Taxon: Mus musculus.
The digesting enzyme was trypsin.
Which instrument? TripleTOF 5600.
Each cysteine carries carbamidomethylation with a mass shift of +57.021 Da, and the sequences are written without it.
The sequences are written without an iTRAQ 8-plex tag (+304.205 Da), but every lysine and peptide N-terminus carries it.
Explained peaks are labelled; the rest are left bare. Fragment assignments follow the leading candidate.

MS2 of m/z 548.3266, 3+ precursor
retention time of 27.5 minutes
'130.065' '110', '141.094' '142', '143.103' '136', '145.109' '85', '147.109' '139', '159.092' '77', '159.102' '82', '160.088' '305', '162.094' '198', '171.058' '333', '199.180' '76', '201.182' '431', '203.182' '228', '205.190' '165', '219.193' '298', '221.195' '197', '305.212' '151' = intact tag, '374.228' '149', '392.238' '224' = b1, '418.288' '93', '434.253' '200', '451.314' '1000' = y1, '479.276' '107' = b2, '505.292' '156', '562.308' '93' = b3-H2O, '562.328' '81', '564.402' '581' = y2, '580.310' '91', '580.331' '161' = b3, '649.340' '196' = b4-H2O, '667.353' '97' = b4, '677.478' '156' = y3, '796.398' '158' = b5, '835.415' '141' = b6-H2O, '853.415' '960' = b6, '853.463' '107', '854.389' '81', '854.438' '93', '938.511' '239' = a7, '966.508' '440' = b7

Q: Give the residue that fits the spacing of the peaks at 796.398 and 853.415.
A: The match is glycine (G): gap 57.017, residue mass 57.021.

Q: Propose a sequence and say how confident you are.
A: SSTSEGLLLK (confident, 99%)